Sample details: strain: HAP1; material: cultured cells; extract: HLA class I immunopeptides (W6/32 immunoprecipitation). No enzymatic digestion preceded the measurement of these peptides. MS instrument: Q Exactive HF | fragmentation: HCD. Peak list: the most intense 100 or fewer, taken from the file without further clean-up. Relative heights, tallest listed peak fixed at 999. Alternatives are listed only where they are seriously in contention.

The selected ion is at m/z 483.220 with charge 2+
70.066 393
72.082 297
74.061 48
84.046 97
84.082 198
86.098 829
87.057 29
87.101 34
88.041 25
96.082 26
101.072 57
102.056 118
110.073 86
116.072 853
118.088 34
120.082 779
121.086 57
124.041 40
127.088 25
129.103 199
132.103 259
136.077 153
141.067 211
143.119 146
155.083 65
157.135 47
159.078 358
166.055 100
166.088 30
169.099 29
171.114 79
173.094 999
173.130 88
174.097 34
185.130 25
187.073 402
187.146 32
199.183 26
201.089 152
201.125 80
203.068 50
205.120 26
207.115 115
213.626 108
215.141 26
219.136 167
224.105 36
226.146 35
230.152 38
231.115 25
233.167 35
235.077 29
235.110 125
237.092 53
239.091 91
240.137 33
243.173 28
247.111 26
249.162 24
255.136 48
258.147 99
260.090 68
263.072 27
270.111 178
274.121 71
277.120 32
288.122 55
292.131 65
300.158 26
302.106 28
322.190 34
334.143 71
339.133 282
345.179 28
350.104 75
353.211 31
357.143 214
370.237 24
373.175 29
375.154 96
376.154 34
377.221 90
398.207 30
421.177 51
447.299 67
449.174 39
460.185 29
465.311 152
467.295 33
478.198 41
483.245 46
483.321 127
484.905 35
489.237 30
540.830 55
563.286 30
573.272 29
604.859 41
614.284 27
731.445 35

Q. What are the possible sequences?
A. GEFSGISDGP, firm

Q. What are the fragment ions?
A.
116.072 → y1
173.094 → y2
288.122 → y3
375.154 → y4
187.073 → b2
334.143 → b3
421.177 → b4
478.198 → b5
155.083 → y2-H2O
270.111 → y3-H2O
357.143 → y4-H2O
614.284 → y7-H2O
460.185 → b5-H2O
573.272 → b6-H2O
159.078 → a2
143.119 → internal GI-CO
171.114 → internal GI
173.130 → internal IS-CO
201.125 → internal IS
203.068 → internal SD
207.115 → internal FS-CO
235.110 → internal FS
240.137 → internal SGI-H2O
258.147 → internal SGI
260.090 → internal SDG
274.121 → internal FSG-H2O
277.120 → internal EF
292.131 → internal FSG
345.179 → internal SGIS
373.175 → internal GISD
70.066 → immonium P
84.046 → immonium E-H2O
86.098 → immonium L/I
88.041 → immonium D
102.056 → immonium E
120.082 → immonium F
87.101 → immonium L/I iso1
121.086 → immonium F iso1
174.097 → y2 iso1
376.154 → y4 iso1

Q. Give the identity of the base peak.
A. Peak m/z 173.094 -> y2: the last 2 residues (GP), charge 1+.

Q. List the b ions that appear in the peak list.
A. b2, b3, b4 and b5.

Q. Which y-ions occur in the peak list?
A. y1, y2, y3 and y4.